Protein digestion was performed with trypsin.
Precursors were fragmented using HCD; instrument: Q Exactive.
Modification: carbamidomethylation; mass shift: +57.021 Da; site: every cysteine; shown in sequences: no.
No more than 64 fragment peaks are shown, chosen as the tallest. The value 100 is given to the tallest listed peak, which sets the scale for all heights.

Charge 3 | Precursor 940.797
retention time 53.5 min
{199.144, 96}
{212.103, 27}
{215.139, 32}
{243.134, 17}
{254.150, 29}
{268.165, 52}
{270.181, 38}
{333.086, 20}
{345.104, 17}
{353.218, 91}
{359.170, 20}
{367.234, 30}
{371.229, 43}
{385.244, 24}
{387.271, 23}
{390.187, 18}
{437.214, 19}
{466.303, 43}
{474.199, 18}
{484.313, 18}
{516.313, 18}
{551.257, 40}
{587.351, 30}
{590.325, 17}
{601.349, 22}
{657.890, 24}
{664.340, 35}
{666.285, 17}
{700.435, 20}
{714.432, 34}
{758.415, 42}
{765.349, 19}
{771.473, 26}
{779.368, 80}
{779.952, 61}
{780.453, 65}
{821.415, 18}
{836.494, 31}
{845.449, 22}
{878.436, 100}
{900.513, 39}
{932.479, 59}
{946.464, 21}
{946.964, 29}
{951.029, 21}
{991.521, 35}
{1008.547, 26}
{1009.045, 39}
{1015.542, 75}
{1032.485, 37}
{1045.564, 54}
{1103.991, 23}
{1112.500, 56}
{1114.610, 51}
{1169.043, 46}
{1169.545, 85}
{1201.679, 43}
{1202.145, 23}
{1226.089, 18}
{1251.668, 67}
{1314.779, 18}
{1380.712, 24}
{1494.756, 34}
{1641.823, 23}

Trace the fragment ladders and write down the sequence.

Since the precursor at m/z 940.797 has charge 3+, its neutral mass is 2819.369 Da.

y series, read from the C-terminus, beginning at water plus a proton (19.018):
y? 387.271: +368.253 = a gap that this step does not resolve
y? 516.313: +129.042 = E
y? 587.351: +71.038 = A
y? 700.435: +113.084 = L/I
y? 771.473: +71.038 = A
y? 900.513: +129.040 = E
y? 1015.542: +115.029 = D
y? 1114.610: +99.068 = V
y? 1251.668: +137.058 = H
y? 1380.712: +129.044 = E
y? 1494.756: +114.044 = N
y? 1641.823: +147.067 = F
Spacing between the final y ion and MH+: 1178.55 = a gap that this step does not resolve

Starting from a proton (1.007), the b series reads from the N-terminus:
b2 199.144: +198.137 = perhaps V + V
b3 270.181: +71.037 = A
b4 371.229: +101.048 = T
b5 484.313: +113.084 = L/I

Between the cleavages of b 484.313 and y 1641.823, by the precursor mass: 695.25 = a gap that this step does not resolve

So far the sequence reads <198.137>ATL<695.25>FNEHVDEALAE<368.253>, with masses in place of the unread parts. Leu and Ile weigh the same, so both are written L.

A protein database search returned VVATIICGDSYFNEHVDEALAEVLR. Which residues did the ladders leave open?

VV accounts for the 198.137 gap (calc. 198.137).
IC[+57.0215]GDSY accounts for the 695.25 gap (calc. 695.258).
VLR accounts for the 368.253 gap (calc. 368.254).
The whole peptide comes to 2819.380 Da, against 2819.369 measured.

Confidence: 99%
Labelled peaks: 387.271 -> y3, 516.313 -> y4, 587.351 -> y5, 700.435 -> y6, 771.473 -> y7, 900.513 -> y8, 1015.542 -> y9, 1114.610 -> y10, 1251.668 -> y11, 1380.712 -> y12, 1494.756 -> y13, 1641.823 -> y14, 821.415 -> y14^2, 946.464 -> y16^2, 1032.485 -> y18^2, 1112.500 -> y19^2, 1169.043 -> y20^2, 199.144 -> b2, 270.181 -> b3, 371.229 -> b4, 484.313 -> b5, 1103.991 -> y19-NH3^2, 353.218 -> b4-H2O, 466.303 -> b5-H2O, 215.139 -> int TI, 333.086 -> int CGD, 385.244 -> int VATI, 946.964 -> y16^2 M+1, 1169.545 -> y20^2 M+1